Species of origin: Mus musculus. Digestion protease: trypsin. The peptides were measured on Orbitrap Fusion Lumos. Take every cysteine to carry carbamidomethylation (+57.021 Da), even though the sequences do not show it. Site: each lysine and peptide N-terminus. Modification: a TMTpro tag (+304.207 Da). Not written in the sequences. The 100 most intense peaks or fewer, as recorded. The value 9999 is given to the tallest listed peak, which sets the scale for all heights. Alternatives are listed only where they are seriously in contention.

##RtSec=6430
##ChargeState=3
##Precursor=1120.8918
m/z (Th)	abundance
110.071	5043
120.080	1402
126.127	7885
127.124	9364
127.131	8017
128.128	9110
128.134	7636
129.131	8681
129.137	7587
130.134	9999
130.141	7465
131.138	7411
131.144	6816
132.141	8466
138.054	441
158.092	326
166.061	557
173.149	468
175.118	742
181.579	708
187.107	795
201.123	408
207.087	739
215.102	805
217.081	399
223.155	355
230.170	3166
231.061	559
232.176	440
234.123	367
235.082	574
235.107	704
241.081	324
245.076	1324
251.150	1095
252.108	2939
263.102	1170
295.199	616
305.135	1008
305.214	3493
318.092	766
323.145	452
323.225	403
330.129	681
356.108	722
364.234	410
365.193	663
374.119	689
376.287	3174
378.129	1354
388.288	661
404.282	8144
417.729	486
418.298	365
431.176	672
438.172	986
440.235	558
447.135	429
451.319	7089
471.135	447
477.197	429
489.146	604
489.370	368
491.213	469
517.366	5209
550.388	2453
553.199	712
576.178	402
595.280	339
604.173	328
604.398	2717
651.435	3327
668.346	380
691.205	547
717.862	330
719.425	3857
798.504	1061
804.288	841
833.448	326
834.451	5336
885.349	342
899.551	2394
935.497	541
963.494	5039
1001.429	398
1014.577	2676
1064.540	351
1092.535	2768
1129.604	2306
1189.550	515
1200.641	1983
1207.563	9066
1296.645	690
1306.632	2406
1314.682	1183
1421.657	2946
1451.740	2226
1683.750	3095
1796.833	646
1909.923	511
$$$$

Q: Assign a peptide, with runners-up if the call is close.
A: VLSDDEEDVDFDIIHNAN[+0.9840]DTFTVK (confident, 99%)

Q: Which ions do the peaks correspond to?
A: tag reporter at 130.134 | tag reporter at 127.124 | tag reporter at 128.128 | b8+ at 1207.563 | tag reporter at 129.131 | tag reporter at 132.141 | b1+ at 404.282 | tag reporter at 127.131 | tag reporter at 126.127 | tag reporter at 128.134 | tag reporter at 129.137 | tag reporter at 130.141 | tag reporter at 131.138 | y1+ at 451.319 | tag reporter at 131.144 | b5+ at 834.451 | b2+ at 517.366 | imm(H) at 110.071 | b6+ at 963.494 | b4+ at 719.425 | intact tag at 305.214 | y3+ at 651.435 | a1+ at 376.287 | b12+ at 1683.750 | b10+ at 1421.657 | internal HN at 252.108 | b7+ at 1092.535 | b3+ at 604.398 | y6+ at 1014.577 | y2+ at 550.388 | b9+ at 1306.632 | y5+ at 899.551 | y7+ at 1129.604 | y10+ at 1451.740 | y8+ at 1200.641 | imm(F) at 120.080 | internal DFD at 378.129 | internal DE at 245.076 | y9+ at 1314.682 | internal DF at 263.102 | internal IH at 251.150 | y4+ at 798.504 | internal HNAN[+0.9840] at 438.172 | internal DV at 215.102 | internal DV-CO at 187.107 | internal SDD at 318.092 | internal DEE-H2O at 356.108 | internal DF-CO at 235.107 | internal DEE at 374.119 | internal DVD at 330.129 | internal LSDD at 431.176 | internal IHN at 365.193 | b13+ at 1796.833 | internal DDEE at 489.146 | internal DD at 231.061 | a6+ at 935.497 | b8-H2O+ at 1189.550 | b14+ at 1909.923 | internal DFDI at 491.213 | internal HNA at 323.145 | internal SDDE at 447.135 | internal DVDF at 477.197 | internal IIH at 364.234 | internal LS at 201.123 | internal DT at 217.081 | a2+ at 489.370 | internal IH-CO at 223.155 | a7+ at 1064.540 | y10-NH3++ at 717.862